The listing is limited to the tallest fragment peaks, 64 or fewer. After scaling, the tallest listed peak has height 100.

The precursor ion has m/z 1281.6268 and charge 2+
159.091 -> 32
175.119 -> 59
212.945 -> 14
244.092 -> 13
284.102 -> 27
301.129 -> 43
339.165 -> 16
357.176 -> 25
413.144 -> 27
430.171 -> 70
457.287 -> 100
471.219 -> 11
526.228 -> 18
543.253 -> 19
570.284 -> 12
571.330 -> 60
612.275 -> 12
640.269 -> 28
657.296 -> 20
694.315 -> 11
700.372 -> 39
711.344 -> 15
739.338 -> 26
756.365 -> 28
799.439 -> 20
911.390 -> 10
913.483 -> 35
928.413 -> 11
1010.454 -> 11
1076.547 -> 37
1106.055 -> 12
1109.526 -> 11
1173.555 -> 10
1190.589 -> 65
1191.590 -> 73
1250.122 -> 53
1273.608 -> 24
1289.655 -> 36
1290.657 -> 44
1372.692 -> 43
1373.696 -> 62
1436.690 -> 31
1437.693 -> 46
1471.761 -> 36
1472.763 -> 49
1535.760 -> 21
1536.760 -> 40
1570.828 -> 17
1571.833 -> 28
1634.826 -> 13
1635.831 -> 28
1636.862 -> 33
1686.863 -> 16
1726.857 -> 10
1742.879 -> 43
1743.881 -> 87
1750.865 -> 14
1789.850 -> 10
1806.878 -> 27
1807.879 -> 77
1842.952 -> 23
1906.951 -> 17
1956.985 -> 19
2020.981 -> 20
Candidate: WNELNVGDVVM(ox)VNYNVENPGKR, probability 99%
Mods: oxidation on M11
Formula: C111H172N32O36S
Calculated mass: 2561.2333 Da
Bonds covered: 17 of 21
Taxon: Mus musculus
Order not shown by the fragments: W1-N2, G7-D8, P19-K21
Assignments:
159.091 -> 32 Imm-W
175.119 -> 59 y1
212.945 -> 14 ?
244.092 -> 13 internal NE
284.102 -> 27 b2-NH3
301.129 -> 43 b2
339.165 -> 16 internal NEL-H2O
357.176 -> 25 internal NEL
413.144 -> 27 b3-NH3
430.171 -> 70 b3
457.287 -> 100 y4
471.219 -> 11 internal NELN
526.228 -> 18 b4-NH3
543.253 -> 19 b4
570.284 -> 12 ?
571.330 -> 60 y5
612.275 -> 12 ?
640.269 -> 28 b5-NH3
657.296 -> 20 b5
694.315 -> 11 ?
700.372 -> 39 y6
711.344 -> 15 ?
739.338 -> 26 b6-NH3
756.365 -> 28 b6
799.439 -> 20 y7
911.390 -> 10 b8-NH3
913.483 -> 35 y8
928.413 -> 11 b8
1010.454 -> 11 b9-NH3
1076.547 -> 37 y9
1106.055 -> 12 ?
1109.526 -> 11 b10-NH3
1173.555 -> 10 y10-NH3
1190.589 -> 65 y10
1191.590 -> 73 y10 isotope
1250.122 -> 53 ?
1273.608 -> 24 ?
1289.655 -> 36 y11
1290.657 -> 44 y11 isotope
1372.692 -> 43 y12-CH4SO
1373.696 -> 62 y12-CH4SO isotope
1436.690 -> 31 y12
1437.693 -> 46 y12 isotope
1471.761 -> 36 y13-CH4SO
1472.763 -> 49 y13-CH4SO isotope
1535.760 -> 21 y13
1536.760 -> 40 ?
1570.828 -> 17 y14-CH4SO
1571.833 -> 28 y14-CH4SO isotope
1634.826 -> 13 y14
1635.831 -> 28 ?
1636.862 -> 33 ?
1686.863 -> 16 ?
1726.857 -> 10 ?
1742.879 -> 43 y16-CH4SO
1743.881 -> 87 y16-CH4SO isotope
1750.865 -> 14 ?
1789.850 -> 10 y16-NH3
1806.878 -> 27 y16
1807.879 -> 77 ?
1842.952 -> 23 ?
1906.951 -> 17 ?
1956.985 -> 19 ?
2020.981 -> 20 ?

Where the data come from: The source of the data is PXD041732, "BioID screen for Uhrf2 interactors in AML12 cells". The sample analysed here came from Mus musculus. The sample: strain: AML12; material: hepatocyte cell line cells; genotype: doxycycline-inducible Uhrf2-BioID; treatment: doxycycline + MG-132; dose: doxycycline 10 ug/ml, MG-132 5 uM; medium: DMEM, 10% FBS, 1% penicillin/streptomycin, 50 uM biotin; extract: streptavidin pull-down of biotinylated proteins. The digest was prepared with trypsin. Tandem mass spectra were obtained on Q Exactive HF.